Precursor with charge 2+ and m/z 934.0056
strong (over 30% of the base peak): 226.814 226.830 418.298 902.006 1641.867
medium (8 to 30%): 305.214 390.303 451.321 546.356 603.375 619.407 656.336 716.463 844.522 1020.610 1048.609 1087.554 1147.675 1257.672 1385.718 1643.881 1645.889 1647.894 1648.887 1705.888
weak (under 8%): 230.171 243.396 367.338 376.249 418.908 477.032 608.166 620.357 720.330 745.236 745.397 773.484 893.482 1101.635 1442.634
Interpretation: [+304.2071]-IQGLGAGFVPSVM[+15.9949]DR - 0.99
PTMs: a TMTpro tag on the N-terminus and oxidation on M13
Mass error: -1.5 ppm
Intensity explained: 48%
Bond coverage: 8 of 14
Organism: Bdellovibrio bacteriovorus
Residues the ladder does not order: G7-F8, P10-R15
Peaks accounted for: 305.214 (intact tag) | 390.303 (a1) | 418.298 (b1) | 546.356 (b2) | 603.375 (b3) | 656.336 (y6-CH4SO) | 716.463 (b4) | 720.330 (y6) | 773.484 (b5) | 844.522 (b6) | 902.006 (p-CH4SO++) | 1020.610 (a8) | 1048.609 (b8) | 1087.554 (y11-CH4SO) | 1147.675 (b9) | 1385.718 (y14-CH4SO)

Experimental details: Sample organism: Bdellovibrio bacteriovorus HD100. Conditions of this sample: strain: HD100 and K-12 MG1655; material: cell pellet; genotype: wild type; medium: Ca/HEPES buffer. The protein sample was treated with trypsin for digestion. Data were collected on Orbitrap Fusion Lumos.